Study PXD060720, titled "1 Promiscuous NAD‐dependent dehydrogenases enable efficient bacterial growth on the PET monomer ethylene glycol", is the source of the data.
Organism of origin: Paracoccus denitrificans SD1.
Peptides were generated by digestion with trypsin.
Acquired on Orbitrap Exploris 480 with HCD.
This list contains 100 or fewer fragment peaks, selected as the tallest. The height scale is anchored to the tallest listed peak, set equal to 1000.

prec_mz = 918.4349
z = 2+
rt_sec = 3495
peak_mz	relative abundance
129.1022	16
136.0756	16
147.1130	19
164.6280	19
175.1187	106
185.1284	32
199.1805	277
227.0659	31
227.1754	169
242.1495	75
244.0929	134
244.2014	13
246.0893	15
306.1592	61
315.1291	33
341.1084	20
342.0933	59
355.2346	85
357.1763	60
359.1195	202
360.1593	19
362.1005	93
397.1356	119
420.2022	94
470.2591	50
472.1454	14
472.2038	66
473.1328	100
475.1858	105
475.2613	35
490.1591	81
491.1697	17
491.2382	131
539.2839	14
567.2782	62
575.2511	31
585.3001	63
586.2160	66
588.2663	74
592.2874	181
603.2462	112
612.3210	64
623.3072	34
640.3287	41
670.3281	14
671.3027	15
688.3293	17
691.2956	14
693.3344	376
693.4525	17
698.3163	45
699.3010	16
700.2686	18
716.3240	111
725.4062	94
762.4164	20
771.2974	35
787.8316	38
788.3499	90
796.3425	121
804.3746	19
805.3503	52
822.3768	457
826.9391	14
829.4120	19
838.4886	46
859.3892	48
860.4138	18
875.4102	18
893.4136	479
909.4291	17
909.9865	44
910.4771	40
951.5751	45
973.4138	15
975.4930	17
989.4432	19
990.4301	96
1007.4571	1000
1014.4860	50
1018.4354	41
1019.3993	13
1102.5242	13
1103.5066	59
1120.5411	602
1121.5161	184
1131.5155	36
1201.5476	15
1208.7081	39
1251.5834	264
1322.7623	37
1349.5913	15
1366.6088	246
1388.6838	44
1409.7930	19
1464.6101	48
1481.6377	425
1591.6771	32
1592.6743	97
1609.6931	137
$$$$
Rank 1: LLQDDMLNAETTANMR
Assignment confidence: 99%
Runners-up: n/a
Modifications: none
Elemental formula: C74H126N22O28S2
Monoisotopic mass: 1834.8553 Da
Precursor mass error: -0.0 ppm
Measured neutral mass: 1834.855 Da
Residues the ladder does not order: none
Explained peaks:
175.1187 → y(1)
199.1805 → a(2)
227.1754 → b(2)
242.1495 → internal LQ
244.0929 → internal QD
246.0893 → internal NM
306.1592 → y(2)
315.1291 → internal NAE
355.2346 → b(3)
357.1763 → internal LQD
359.1195 → internal QDD
360.1593 → internal DML
362.1005 → internal DDM
420.2022 → y(3)
470.2591 → b(4)
472.2038 → internal LQDD
475.1858 → internal DDML
490.1591 → internal QDDM
491.2382 → y(4)
567.2782 → b(5)-H2O
592.2874 → y(5)
688.3293 → a(6)
693.3344 → y(6)
698.3163 → b(6)-H2O
699.3010 → b(6)-NH3
716.3240 → b(6)
796.3425 → y(14)-H2O++
805.3503 → y(14)++
822.3768 → y(7)
829.4120 → b(7)
875.4102 → y(8)-H2O
893.4136 → y(8)
909.4291 → parent-H2O++
989.4432 → y(9)-H2O
990.4301 → y(9)-NH3
1007.4571 → y(9)
1014.4860 → b(9)
1102.5242 → y(10)-H2O
1103.5066 → y(10)-NH3
1120.5411 → y(10)
1251.5834 → y(11)
1349.5913 → y(12)-NH3
1366.6088 → y(12)
1464.6101 → y(13)-NH3
1481.6377 → y(13)
1591.6771 → y(14)-H2O
1592.6743 → y(14)-NH3
1609.6931 → y(14)
Likely also present: LAENSNSGLLILHTAAGR [z=2] - b(2) 185.1284, y(5) 475.2613, y(6) 612.3210, y(7) 725.4062, y(8) 838.4886, y(9) 951.5751, y(12) 1208.7081, y(14) 1409.7930